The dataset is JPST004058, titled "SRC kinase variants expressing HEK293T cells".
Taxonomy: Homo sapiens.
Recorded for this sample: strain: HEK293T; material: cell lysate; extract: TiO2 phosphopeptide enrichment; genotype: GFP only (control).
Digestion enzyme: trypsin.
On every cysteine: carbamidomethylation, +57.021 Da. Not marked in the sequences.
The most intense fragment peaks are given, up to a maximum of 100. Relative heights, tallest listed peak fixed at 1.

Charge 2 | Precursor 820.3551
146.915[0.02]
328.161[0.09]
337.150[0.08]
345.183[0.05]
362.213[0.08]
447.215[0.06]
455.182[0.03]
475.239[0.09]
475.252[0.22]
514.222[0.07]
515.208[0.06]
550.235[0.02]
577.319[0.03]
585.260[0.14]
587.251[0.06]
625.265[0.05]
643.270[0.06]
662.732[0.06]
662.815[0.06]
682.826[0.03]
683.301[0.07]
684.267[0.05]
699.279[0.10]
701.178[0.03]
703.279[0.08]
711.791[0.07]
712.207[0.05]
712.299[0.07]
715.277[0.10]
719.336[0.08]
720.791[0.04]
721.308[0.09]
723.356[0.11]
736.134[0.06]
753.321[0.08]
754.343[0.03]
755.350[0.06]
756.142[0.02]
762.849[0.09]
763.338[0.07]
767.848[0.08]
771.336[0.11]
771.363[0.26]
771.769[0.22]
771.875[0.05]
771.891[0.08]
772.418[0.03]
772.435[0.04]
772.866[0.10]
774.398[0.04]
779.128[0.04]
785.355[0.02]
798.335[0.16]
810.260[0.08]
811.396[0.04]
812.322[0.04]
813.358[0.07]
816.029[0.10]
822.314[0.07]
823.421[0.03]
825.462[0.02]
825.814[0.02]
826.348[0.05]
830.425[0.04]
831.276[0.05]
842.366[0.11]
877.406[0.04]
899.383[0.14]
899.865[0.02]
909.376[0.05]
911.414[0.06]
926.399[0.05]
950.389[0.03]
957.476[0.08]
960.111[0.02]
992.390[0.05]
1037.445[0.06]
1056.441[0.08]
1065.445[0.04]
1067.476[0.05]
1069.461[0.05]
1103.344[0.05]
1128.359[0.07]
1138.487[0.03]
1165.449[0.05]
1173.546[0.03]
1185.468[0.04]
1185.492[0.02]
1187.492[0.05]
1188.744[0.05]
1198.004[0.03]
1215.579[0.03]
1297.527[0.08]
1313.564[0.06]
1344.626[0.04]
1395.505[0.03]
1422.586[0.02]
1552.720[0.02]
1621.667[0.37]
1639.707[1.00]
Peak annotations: y4 = 475.252; y7 +GS[Phospho]V = 798.335; y8 +Q = 926.399; y12^2+ = 720.791; b3 +AQQ = 328.161; b5 +QE = 585.260; b7 +EQ = 842.366; b8 +G = 899.383; b10 +S[Phospho]V = 1165.449; y8-NH3 = 909.376; y8-NH3^2+ = 455.182; y9-H3PO4 = 957.476; y9-H2O = 1037.445; y12-H2O = 1422.586; y12-H2O^2+ = 711.791; y12-NH3^2+ = 712.299; b10-H3PO4 = 1067.476; precursor-H3PO4^2+ = 771.363; int. QQQE = 514.222; int. QQEE = 515.208
Candidate peptides:
1. AQQQEEQGS[Phospho]VNDVK (prob. 99%)
Modifications: phosphorylation on S9
Chemical formula: C62H103N20O30P
Error: +4.3 ppm
Explained intensity: 24%
Cleavages seen: 7 of 13
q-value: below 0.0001
Protein match: Ribosomal biogenesis protein LAS1L (LAS1L, Q9Y4W2)
Protein positions: 552-565
Species: Homo sapiens